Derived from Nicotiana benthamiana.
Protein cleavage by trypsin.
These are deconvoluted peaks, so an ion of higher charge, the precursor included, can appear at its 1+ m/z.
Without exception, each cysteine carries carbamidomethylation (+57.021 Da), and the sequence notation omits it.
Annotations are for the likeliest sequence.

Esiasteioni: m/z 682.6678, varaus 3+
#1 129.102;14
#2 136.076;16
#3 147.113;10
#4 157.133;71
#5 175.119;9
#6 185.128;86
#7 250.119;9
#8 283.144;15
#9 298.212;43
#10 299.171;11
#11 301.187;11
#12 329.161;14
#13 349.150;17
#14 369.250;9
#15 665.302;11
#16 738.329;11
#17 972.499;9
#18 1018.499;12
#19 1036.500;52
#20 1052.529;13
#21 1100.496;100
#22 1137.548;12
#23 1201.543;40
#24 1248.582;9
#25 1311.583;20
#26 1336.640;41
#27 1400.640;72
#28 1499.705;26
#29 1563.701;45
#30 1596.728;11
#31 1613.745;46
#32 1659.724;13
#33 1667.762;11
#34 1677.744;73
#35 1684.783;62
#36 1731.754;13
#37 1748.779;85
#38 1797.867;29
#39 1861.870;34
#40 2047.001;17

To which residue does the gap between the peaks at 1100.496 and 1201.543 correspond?
Gap 101.047: threonine (T), residue mass 101.048.

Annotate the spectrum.
* 136.076 = immonium Y
* 157.133 = a2
* 175.119 = y1
* 185.128 = b2
* 298.212 = b3
* 299.171 = int. LAN
* 349.150 = int. ANY
* 369.250 = b4
* 665.302 = y11^2+
* 738.329 = y6
* 1036.500 = y9-CH4SO
* 1100.496 = y9
* 1137.548 = y10-CH4SO
* 1201.543 = y10
* 1311.583 = y11-H2O
* 1336.640 = y12-CH4SO
* 1400.640 = y12
* 1499.705 = y13-CH4SO
* 1563.701 = y13
* 1613.745 = y14-CH4SO
* 1659.724 = y14-H2O
* 1677.744 = y14
* 1684.783 = y15-CH4SO
* 1731.754 = y15-NH3
* 1748.779 = y15
* 1797.867 = y16-CH4SO
* 1861.870 = y16

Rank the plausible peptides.
ALLANYAQTPQHAM(ox)TPM(ox)R
Reliability: secure